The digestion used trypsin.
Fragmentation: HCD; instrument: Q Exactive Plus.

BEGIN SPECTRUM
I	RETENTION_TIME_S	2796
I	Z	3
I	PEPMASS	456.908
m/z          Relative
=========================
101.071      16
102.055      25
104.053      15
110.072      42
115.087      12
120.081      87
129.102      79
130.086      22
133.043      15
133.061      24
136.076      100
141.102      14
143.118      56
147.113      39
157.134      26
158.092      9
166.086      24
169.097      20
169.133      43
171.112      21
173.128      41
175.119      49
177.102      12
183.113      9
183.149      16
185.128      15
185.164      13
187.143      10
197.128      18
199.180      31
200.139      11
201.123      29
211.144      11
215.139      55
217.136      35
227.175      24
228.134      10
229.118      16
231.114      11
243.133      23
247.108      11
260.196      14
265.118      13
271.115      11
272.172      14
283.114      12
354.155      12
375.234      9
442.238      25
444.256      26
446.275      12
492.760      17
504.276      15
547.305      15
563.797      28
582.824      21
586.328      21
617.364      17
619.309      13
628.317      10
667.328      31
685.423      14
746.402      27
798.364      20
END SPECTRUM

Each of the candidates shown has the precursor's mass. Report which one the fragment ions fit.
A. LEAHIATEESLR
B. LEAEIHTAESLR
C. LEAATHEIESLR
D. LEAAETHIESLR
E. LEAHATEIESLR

Answer: C (LEAATHEIESLR). Tally of matched b and y ions: 6 for A, 6 for B, 10 for C, 8 for D and 8 for E.

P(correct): 0.99
Fragment matches: immonium E (102.055); immonium H (110.072); y1-NH3 (158.092); y1 (175.119); a2 (215.139); b2 (243.133); y3 (375.234); y7++ (442.238); y8++ (492.760); y4 (504.276); y10++ (563.797); y5 (617.364); y11-H2O++ (619.309); y11++ (628.317); y6 (746.402)